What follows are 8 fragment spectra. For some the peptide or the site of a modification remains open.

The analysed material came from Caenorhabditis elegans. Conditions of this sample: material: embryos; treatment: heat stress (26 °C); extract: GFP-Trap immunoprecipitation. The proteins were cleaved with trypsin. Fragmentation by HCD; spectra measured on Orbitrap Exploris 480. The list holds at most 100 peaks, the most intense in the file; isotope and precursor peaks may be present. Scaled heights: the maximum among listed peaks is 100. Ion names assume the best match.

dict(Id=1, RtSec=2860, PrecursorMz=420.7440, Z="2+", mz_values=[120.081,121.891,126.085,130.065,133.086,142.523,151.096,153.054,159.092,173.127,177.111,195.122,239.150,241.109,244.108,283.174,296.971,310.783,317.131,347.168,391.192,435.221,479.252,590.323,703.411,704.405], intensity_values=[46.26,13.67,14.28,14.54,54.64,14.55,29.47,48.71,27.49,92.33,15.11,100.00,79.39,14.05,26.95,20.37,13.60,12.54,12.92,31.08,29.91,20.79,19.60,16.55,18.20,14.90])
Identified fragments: -
Rank 1: none found

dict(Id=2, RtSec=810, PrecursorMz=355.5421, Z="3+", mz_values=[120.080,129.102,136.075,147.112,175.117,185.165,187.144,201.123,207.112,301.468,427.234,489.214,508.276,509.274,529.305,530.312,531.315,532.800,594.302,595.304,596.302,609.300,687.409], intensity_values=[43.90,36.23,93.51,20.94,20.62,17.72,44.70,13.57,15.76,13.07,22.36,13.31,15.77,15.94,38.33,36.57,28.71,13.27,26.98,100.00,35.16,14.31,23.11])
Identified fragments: -
Rank 1: unidentified

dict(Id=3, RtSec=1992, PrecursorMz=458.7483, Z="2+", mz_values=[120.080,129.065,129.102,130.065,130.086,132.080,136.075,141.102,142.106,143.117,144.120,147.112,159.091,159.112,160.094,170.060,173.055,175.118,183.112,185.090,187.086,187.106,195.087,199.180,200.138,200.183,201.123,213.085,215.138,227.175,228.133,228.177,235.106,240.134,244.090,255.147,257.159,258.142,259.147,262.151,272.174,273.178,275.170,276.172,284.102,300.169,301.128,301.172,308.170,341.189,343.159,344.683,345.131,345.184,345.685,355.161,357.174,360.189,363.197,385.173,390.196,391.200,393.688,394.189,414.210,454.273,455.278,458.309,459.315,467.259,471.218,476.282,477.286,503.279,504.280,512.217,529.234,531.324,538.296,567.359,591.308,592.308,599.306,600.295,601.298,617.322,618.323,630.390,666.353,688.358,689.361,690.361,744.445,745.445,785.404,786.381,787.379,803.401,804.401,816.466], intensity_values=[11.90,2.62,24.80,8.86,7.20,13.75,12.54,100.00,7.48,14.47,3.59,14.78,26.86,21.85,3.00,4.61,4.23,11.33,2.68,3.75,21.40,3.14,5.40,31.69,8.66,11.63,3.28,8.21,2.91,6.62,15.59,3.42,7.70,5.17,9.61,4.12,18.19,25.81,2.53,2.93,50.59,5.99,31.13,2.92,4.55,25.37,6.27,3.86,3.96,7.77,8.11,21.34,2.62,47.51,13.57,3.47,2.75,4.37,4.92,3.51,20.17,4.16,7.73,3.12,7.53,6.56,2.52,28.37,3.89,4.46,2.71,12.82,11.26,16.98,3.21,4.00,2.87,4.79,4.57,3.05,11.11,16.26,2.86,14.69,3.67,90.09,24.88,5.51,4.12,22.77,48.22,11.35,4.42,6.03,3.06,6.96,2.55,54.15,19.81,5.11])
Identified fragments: 147.112 (y1 +K) | 275.170 (y2 +Q) | 390.196 (y3 +D) | 503.279 (y4 +L) | 617.322 (y5 +N) | 803.401 (y6 +W) | 300.169 (b2 +LW) | 414.210 (b3 +N) | 129.102 (y1-18) | 130.086 (y1-17) | 257.159 (y2-18) | 258.142 (y2-17) | 599.306 (y5-18) | 600.295 (y5-17) | 786.381 (y6-17) | 393.688 (y6-17^2+) | 272.174 (a2) | 343.159 (int(NLD)) | 357.174 (int(LDQ)) | 471.218 (int(NLDQ)) | 159.091 (Imm-W) | 160.094 (Imm-W isotope) | 259.147 (y2-17 isotope) | 273.178 (a2 isotope) | 276.172 (y2 isotope) | 301.172 (b2 isotope) | 391.200 (y3 isotope) | 394.189 (y6-17^2+ isotope) | 504.280 (y4 isotope) | 601.298 (y5-17 isotope) | 618.323 (y5 isotope) | 787.379 (y6-17 isotope) | 804.401 (y6 isotope)
Rank 1: LWNLDQK, almost certain, 98%

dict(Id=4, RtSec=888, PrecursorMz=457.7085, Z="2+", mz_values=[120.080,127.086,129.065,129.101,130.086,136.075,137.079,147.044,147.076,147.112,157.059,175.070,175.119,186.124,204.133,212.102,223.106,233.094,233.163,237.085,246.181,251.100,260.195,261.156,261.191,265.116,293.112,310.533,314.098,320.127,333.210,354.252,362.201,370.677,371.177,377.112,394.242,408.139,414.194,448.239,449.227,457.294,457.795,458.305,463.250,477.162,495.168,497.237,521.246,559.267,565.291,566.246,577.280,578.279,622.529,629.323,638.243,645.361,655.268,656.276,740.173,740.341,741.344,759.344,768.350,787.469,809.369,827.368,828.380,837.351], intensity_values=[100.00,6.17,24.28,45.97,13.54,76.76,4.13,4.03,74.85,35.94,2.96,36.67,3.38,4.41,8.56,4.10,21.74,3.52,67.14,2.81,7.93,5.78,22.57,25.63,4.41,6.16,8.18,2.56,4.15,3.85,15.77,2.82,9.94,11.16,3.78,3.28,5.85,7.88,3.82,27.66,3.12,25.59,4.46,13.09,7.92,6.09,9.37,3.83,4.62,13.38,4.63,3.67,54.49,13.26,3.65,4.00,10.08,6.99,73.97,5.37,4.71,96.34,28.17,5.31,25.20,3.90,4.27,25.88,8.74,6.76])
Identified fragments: -
Rank 1: not identified

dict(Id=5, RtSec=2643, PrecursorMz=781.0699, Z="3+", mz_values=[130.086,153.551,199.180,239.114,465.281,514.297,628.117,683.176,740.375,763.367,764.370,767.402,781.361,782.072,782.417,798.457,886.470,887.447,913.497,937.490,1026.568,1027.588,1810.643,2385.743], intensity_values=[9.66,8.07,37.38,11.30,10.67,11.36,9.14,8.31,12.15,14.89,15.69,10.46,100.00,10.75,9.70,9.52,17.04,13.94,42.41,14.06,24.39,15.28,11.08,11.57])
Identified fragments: -
Rank 1: no confident match

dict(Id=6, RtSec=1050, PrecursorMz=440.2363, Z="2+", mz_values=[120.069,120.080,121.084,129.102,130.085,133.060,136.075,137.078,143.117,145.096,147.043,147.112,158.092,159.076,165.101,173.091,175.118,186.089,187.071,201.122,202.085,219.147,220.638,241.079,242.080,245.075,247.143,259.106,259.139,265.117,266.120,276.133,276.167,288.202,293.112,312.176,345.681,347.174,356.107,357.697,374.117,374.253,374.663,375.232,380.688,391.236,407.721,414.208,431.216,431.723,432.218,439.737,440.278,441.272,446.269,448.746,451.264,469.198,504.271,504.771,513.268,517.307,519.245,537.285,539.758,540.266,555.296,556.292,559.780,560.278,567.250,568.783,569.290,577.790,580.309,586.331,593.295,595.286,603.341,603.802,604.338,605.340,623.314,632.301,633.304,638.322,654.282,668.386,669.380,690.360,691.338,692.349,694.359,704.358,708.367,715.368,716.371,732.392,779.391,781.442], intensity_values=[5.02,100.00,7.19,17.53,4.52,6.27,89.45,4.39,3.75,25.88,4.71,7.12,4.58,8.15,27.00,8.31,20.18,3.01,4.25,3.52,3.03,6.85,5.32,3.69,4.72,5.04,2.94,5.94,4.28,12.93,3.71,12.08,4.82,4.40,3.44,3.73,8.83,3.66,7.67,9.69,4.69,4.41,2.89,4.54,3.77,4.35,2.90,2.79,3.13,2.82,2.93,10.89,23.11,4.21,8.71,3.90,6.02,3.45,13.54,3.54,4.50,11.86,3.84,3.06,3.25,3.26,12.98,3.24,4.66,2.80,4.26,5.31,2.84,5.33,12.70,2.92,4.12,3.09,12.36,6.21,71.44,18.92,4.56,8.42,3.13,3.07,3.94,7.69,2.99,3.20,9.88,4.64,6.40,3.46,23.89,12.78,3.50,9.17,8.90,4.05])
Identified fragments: 175.118 (y1 +R) | 276.167 (y2 +T) | 446.269 (y4 +GI) | 517.307 (y5 +A) | 604.338 (y6 +S) | 732.392 (y7 +Q) | 276.133 (b2 +FQ) | 158.092 (y1-17) | 259.139 (y2-17) | 586.331 (y6-18) | 715.368 (y7-17) | 357.697 (y7-18^2+) | 259.106 (b2-17) | 431.723 (prec-17^2+) | 120.080 (Imm-F) | 121.084 (Imm-F isotope) | 605.340 (y6 isotope) | 716.371 (y7-17 isotope)
Rank 1: FQSAGITR, highly likely, 95%

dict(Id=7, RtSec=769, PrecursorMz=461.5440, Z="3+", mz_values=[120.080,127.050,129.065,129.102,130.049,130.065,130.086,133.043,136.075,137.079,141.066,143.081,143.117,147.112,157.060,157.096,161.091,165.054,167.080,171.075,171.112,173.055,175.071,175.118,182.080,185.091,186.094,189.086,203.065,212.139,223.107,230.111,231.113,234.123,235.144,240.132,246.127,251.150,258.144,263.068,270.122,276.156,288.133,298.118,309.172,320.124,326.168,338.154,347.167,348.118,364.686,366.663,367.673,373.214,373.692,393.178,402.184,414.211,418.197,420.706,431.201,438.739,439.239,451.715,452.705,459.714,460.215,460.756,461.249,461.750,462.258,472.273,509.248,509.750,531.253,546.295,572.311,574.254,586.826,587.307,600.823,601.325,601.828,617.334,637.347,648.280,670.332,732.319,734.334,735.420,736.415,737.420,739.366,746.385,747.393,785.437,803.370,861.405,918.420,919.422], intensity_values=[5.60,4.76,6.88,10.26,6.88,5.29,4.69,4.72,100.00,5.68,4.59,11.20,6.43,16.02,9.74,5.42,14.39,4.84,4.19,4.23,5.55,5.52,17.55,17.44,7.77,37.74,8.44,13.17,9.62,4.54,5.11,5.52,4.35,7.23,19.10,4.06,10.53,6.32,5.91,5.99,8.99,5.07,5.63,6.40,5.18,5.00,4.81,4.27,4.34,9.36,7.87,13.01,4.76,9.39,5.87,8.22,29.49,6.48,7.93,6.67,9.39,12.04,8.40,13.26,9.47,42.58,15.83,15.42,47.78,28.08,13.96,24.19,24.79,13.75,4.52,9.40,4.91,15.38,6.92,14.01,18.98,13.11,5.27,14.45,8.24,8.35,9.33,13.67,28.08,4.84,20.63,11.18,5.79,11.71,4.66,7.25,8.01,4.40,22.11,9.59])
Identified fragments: -
Rank 1: no peptide assigned

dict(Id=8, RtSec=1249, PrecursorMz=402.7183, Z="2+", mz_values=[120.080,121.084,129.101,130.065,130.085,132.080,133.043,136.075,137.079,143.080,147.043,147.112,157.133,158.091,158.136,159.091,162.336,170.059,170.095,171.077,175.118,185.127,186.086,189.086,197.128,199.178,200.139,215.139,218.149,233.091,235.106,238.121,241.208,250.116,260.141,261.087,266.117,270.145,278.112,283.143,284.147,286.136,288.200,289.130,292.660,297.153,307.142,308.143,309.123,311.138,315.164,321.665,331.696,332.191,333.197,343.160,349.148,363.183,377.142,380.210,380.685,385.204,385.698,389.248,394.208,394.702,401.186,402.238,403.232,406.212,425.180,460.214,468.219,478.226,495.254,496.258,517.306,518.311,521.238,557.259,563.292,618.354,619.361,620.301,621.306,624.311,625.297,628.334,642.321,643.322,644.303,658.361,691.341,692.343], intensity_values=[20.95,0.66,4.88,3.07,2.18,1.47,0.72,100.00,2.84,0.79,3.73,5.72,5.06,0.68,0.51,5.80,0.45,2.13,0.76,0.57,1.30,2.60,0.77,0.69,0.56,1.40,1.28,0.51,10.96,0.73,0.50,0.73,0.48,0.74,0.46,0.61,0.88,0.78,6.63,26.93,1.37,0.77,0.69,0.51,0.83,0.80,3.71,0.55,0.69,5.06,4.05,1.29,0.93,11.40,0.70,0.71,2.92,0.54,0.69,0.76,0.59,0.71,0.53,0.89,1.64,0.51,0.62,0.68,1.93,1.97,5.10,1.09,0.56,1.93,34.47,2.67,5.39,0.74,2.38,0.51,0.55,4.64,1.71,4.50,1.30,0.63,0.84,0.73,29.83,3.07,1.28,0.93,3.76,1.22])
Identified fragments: 147.112 (y1 +K) | 307.142 (y2 +C[Carbamidomethyl]) | 406.212 (y3 +V) | 521.238 (y4 +D) | 620.301 (y5 +V) | 691.341 (y6 +A) | 185.127 (b2 +LA) | 129.101 (y1-18) | 130.085 (y1-17) | 289.130 (y2-18) | 157.133 (a2) | 133.043 (Imm-C(cam)) | 158.136 (a2 isotope) | 308.143 (y2 isotope) | 621.306 (y5 isotope) | 692.343 (y6 isotope)
Rank 1: LAVDVC[Carbamidomethyl]K, highly likely, 90%